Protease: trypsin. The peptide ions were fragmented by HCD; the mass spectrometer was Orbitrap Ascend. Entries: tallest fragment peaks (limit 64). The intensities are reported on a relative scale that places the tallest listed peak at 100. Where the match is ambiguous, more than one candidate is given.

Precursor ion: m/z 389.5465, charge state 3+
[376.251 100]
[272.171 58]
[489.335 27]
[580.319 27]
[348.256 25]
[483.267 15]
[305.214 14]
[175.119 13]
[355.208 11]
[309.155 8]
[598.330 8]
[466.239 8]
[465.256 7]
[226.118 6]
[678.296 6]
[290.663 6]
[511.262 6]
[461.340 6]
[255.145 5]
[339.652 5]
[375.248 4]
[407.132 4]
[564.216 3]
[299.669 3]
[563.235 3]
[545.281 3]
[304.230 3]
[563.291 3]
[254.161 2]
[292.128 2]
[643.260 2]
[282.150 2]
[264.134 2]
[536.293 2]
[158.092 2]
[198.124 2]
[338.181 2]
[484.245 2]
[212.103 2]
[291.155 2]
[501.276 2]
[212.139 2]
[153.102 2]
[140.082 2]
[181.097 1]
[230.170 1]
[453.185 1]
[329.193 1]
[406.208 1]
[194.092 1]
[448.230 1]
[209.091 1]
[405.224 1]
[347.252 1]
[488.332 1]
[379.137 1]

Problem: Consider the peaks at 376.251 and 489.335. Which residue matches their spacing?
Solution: The gap comes to 113.084. The residue that fits is leucine or isoleucine (L/I), residue mass 113.084.

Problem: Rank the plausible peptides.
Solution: (+304.21)-ALPQT(+79.97)PR
Conf.: 0.99

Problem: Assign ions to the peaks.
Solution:
158.09  y1-NH3+
175.12  y1+
198.12  internal PQ-CO
226.12  internal PQ
254.16  y2-H2O+
255.15  y2-NH3+
272.17  y2+
290.66  y5-H3PO4++
305.21  intact tag
339.65  y5++
348.26  a1+
355.21  y3-H3PO4+
376.25  b1+
407.13  internal PQT(+79.97)
453.19  y3+
461.34  a2+
483.27  y4-H3PO4+
489.34  b2+
563.24  y4-H2O+
564.22  y4-NH3+
580.32  y5-H3PO4+
678.30  y5+

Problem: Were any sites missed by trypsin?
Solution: Count: 0.

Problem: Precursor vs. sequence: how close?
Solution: -0.4 ppm, based on a calculated m/z of 389.5466.